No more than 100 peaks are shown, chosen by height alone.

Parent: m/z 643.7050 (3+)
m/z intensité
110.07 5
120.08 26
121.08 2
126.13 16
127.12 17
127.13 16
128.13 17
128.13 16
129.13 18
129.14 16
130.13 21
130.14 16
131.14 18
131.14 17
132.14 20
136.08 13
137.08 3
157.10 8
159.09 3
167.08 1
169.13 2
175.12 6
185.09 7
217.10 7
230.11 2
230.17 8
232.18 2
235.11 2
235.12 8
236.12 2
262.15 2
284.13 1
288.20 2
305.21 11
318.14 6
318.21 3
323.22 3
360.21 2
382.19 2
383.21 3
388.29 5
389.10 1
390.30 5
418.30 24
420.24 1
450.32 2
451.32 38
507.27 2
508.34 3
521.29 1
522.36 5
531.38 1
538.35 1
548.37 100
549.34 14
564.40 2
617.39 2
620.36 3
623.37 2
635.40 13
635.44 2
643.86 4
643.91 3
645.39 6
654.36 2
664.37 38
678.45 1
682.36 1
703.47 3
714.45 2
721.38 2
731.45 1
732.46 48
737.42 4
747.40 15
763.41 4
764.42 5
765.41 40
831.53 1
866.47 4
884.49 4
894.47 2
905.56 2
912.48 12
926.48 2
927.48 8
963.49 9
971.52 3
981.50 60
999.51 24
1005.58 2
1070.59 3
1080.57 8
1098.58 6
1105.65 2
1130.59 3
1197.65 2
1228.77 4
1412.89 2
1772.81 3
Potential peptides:
1. (tmtpro)-IMN(deam)TFSVVPSPK(tmtpro): secure
Calculated monoisotopic mass: 1928.0938 Da
Precursor error: -0.3 ppm
Explained intensity: 80%
Cleavages seen: 11 of 11
Peak annotations: 548.37 y2, 981.50 b6-H2O, 732.46 y4, 765.41 b4, 664.37 b3, 451.32 y1, 120.08 Imm-F, 418.30 b1, 999.51 b6, 130.13 reporter ion, 132.14 reporter ion, 129.13 reporter ion, 131.14 reporter ion, 131.14 reporter ion, 128.13 reporter ion, 127.12 reporter ion, 127.13 reporter ion, 130.14 reporter ion, 129.14 reporter ion, 126.13 reporter ion, 128.13 reporter ion, 747.40 b4-H2O, 549.34 b2, 635.40 y3, 912.48 b5, 305.21 cleaved tag, 1080.57 b7-H2O, 157.10 int. PS-CO, 185.09 int. PS, 217.10 int. FS-H2O, 1098.58 b7, 390.30 a1, 737.42 a4, 884.49 a5, 318.21 y3++, 971.52 a6, 1070.59 a7, 894.47 b5-H2O, 714.45 y4-H2O, 1197.65 b8, 235.11 int. FS, 121.08 Imm-F isotope, 617.39 y3-H2O, 831.53 y5, 167.08 int. PS-H2O

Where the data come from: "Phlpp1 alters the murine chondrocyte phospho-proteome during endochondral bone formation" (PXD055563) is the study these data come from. Sampled organism(s): Mus musculus. Cleaved with trypsin. Note that the instrument was Orbitrap Fusion Lumos.